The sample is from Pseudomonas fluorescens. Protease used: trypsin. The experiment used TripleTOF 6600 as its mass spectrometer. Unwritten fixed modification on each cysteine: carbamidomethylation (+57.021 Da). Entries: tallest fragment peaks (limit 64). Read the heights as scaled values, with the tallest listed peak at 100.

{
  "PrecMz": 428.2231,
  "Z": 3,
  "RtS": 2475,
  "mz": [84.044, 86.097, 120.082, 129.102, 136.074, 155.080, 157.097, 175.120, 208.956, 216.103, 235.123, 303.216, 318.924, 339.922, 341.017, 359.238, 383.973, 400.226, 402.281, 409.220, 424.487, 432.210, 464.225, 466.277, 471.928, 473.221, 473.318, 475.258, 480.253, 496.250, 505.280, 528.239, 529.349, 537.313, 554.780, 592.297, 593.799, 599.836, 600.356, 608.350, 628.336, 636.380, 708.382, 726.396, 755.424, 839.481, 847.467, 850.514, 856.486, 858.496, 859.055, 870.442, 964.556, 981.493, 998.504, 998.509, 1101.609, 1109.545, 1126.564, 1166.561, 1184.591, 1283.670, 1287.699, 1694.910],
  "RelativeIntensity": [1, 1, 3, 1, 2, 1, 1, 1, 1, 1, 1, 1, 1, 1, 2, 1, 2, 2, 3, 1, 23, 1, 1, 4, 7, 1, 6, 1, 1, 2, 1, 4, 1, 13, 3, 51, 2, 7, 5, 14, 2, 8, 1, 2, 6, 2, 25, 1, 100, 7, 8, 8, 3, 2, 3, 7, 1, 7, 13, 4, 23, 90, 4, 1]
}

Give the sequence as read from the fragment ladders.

A neutral mass of 1281.647 Da follows from the precursor at m/z 428.2231 with charge 3+.

y-ion ladder, read starting at the C-terminus, from H2O plus a proton (19.018):
y2 303.216: +284.198 = a gap consistent with K + R
y3 466.277: +163.061 = Y
y4 537.313: +71.036 = A
y5 608.350: +71.037 = A
y6 755.424: +147.074 = F
y7 870.442: +115.018 = D
y8 998.504: +128.062 = Q
y9 1126.564: +128.060 = Q
Beyond the last y ion, up to the whole peptide (MH+): 156.09 = a gap consistent with R, or G + V

b ions read from the N-terminal end; the starting point is a proton (1.007):
b? 157.097: +156.090 = a gap consistent with R, or G + V
b? 528.239: +371.142 = a gap (residues unknown)

Partial sequence: [156.090]QQDFAAY[284.198].

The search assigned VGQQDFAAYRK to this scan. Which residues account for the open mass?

156.090: VG, 156.090 by calculation
284.198: RK, 284.196 by calculation
Whole peptide: calculated 1281.647 Da, measured 1281.647.

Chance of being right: 99%
Fragment annotation:
mz,ion
592.297,y10++
608.350,y5+
537.313,y4+
1126.564,y9+
870.442,y7+
1109.545,y9-NH3+
755.424,y6+
1166.561,y10-NH3+
528.239,b5+
466.277,y3+
998.504,y8+
120.082,F immonium
554.780,y9-H2O++
136.074,Y immonium
129.102,a2+
303.216,y2+
157.097,b2+
84.044,Q-NH3 immonium
Likely interfering peptide: QAVTNPHNTLYAVKR (4+, m/z 428.74): y1+ 175.120, y3+ 402.281, y4+ 473.318, y5+ 636.380, y7+ 850.514, y8+ 964.556, y9+ 1101.609